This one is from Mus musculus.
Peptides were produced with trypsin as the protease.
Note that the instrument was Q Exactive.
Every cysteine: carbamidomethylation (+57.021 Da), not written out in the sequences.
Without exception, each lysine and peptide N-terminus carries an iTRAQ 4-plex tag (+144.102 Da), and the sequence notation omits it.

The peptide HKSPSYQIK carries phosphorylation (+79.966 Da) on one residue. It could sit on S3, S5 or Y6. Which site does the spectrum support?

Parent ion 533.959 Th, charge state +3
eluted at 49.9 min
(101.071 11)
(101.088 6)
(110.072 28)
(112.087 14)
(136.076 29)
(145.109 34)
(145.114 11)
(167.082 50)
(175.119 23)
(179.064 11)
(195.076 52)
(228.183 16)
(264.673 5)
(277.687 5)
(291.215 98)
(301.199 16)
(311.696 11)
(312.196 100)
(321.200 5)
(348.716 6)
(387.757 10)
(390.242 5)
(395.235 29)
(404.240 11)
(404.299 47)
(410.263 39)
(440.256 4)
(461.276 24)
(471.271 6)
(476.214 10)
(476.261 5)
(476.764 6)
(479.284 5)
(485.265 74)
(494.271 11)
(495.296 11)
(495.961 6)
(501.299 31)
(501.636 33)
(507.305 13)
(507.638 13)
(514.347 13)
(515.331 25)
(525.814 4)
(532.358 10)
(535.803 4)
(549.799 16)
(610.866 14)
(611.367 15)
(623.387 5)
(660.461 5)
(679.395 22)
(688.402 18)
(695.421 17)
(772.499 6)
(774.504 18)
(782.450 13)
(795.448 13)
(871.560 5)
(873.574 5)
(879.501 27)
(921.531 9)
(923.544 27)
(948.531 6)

S3 bears the modification, and the peptide is HKS[+79.9663]PSYQIK. What is seen for y(6)^2+ at 440.256, y(5) at 782.450 and y(6) at 879.501 fits S3 and does not fit S5. The ions y(4) at 695.421, y(5) at 782.450 and y(6) at 879.501 fit S3 and not Y6.

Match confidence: 99%
Peak annotations: y(1) (291.215), y(2) (404.299), y(3) (532.358), y(4) (695.421), y(5) (782.450), y(6) (879.501), y(6)^2+ (440.256), b(2)^2+ (277.687), y(3)-H2O (514.347), y(3)-NH3 (515.331), y(7)-H3PO4 (948.531), y(8)-H3PO4^2+ (610.866), b(3)-H3PO4 (623.387), b(3)-H3PO4^2+ (312.196), b(5)-H3PO4^2+ (404.240), b(7)-H3PO4^2+ (549.799), p-H3PO4^3+ (501.299), int PSYQ (476.214), Q immonium (101.071), H immonium (110.072), Y immonium (136.076), whole tag (145.109), p-H3PO4^3+ iso1 (501.636), y(8)-H3PO4^2+ iso1 (611.367)